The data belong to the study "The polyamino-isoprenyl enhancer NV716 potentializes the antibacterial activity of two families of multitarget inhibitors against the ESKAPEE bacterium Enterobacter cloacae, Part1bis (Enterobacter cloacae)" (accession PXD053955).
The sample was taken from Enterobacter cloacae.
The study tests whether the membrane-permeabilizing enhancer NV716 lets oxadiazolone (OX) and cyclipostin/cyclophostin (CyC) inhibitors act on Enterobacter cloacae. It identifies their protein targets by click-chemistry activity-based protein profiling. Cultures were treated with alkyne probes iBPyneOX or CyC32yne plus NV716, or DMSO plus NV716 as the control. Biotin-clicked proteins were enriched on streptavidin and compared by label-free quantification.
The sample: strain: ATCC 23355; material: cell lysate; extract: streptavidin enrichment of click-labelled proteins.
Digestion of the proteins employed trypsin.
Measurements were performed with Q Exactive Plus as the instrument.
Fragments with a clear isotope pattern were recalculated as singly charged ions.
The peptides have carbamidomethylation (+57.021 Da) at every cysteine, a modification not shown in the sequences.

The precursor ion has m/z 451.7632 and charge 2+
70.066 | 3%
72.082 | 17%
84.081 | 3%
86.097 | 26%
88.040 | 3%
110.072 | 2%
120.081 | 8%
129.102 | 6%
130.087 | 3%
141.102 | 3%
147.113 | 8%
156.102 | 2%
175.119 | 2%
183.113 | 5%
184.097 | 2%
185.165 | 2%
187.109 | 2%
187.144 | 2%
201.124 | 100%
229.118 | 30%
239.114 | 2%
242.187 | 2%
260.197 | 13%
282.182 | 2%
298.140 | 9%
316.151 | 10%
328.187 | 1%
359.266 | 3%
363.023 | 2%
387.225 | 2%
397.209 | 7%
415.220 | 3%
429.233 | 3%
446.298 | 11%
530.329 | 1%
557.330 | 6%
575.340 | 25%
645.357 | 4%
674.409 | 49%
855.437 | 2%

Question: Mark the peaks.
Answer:
mz,ion
147.11,y1+
260.20,y2+
359.27,y3+
446.30,y4+
575.34,y5+
674.41,y6+
229.12,b2+
328.19,b3+
129.10,y1-H2O+
130.09,y1-NH3+
242.19,y2-H2O+
557.33,y5-H2O+
88.04,a1+
201.12,a2+
187.11,internal SV
298.14,internal VES-H2O
316.15,internal VES
415.22,internal VESV
429.23,internal LVES
72.08,immonium V
84.08,immonium K-NH3
86.10,immonium L/I

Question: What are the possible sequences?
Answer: DLVESVLK
P(correct): 99%

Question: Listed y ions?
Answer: y1, y2, y3, y4, y5 and y6.

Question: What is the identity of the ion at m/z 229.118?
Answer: The identity of the m/z 229.118 peak is b2+: the first 2 residues (DL), charge 1+.